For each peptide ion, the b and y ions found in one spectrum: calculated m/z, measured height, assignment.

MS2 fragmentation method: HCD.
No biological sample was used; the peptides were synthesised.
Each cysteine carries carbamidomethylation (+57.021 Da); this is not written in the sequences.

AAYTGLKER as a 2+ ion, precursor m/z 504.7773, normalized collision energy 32
[
703.410 (100) (y6+),
433.740 (88) (y7++),
602.362 (82) (y5+),
866.473 (50) (y7+),
352.208 (42) (y6++),
469.259 (33) (y8++),
143.081 (20) (b2+),
175.119 (16) (y1+),
432.257 (16) (y3+),
306.145 (14) (b3+),
545.341 (13) (y4+),
301.685 (8) (y5++),
304.162 (6) (y2+),
937.510 (5) (y8+),
407.193 (5) (b4+),
464.214 (2) (b5+),
834.436 (2) (b8+),
577.298 (1) (b6+),
273.174 (1) (y4++),
705.393 (1) (b7+)
]

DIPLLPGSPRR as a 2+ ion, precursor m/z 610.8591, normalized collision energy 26
[
553.346 (100) (y10++),
496.804 (78) (y9++),
669.379 (40) (y6+),
439.255 (14) (b4+),
552.339 (8) (b5+),
326.171 (6) (b3+),
335.193 (6) (y6++),
992.600 (5) (y9+),
175.119 (5) (y1+),
391.735 (4) (y7++),
1046.599 (3) (b10+),
782.463 (3) (y7+),
895.547 (3) (y8+),
229.118 (2) (b2+),
572.326 (1) (y5+),
428.273 (1) (y3+)
]

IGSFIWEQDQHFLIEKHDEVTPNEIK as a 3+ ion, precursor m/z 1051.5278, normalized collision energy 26
[
600.335 (100) (y5+),
1318.143 (98) (y21++),
405.213 (92) (b4+),
1225.103 (87) (y20++),
591.293 (85) (y10++),
929.494 (79) (y8+),
260.197 (52) (y2+),
1181.580 (51) (y10+),
1448.219 (50) (y23++),
258.145 (50) (b3+),
1044.521 (43) (y9+),
701.383 (40) (y6+),
518.297 (39) (b5+),
147.113 (37) (y1+),
800.451 (36) (y7+),
704.377 (35) (b6+),
171.113 (19) (b2+)
]

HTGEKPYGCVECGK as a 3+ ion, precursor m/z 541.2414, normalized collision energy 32
[
742.829 (100) (y13++),
364.165 (95) (y3+),
1069.444 (88) (y9+),
239.114 (82) (b2+),
809.328 (76) (y7+),
692.305 (62) (y12++),
147.113 (52) (y1+),
204.134 (49) (y2+),
493.208 (49) (y4+),
592.276 (45) (y5+),
553.273 (42) (b5+),
972.391 (34) (y8+),
425.178 (31) (b4+),
599.273 (29) (y10++),
752.307 (26) (y6+),
629.780 (20) (b11++),
565.258 (18) (b10++),
515.724 (18) (b9++),
325.666 (15) (b6++),
407.198 (12) (b7++),
738.306 (12) (b13++),
435.709 (10) (b8++)
]

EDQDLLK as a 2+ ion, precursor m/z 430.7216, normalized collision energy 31
[
147.113 (100) (y1+),
260.197 (73) (y2+),
488.308 (43) (y4+),
373.281 (29) (y3+),
616.366 (19) (y5+),
731.393 (16) (y6+),
245.077 (3) (b2+),
308.687 (2) (y5++),
366.200 (1) (y6++),
601.246 (1) (b5+)
]

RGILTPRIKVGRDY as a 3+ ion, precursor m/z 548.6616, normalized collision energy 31
[
397.753 (100) (b7++),
744.438 (93) (y13++),
182.081 (92) (y1+),
850.478 (42) (y7+),
541.346 (38) (b5+),
609.299 (36) (y5+),
552.320 (34) (y9++),
737.394 (29) (y6+),
659.385 (23) (y11++),
440.298 (20) (b4+),
518.343 (18) (b9++),
510.231 (18) (y4+),
454.295 (17) (b8++),
715.928 (14) (y12++),
297.108 (11) (y2+),
602.844 (11) (y10++),
596.388 (10) (b11++),
369.201 (8) (y6++),
327.214 (6) (b3+)
]

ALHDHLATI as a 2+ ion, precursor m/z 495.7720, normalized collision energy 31
[
574.273 (100) (b5+),
233.150 (71) (y2+),
379.701 (58) (b7++),
344.182 (52) (b6++),
758.394 (47) (b7+),
687.357 (43) (b6+),
132.102 (28) (y1+),
287.640 (24) (b5++),
437.214 (21) (b4+),
430.225 (20) (b8++),
806.416 (15) (y7+),
322.187 (15) (b3+),
403.711 (12) (y7++),
669.357 (10) (y6+),
859.442 (10) (b8+),
185.128 (9) (b2+),
554.330 (4) (y5+)
]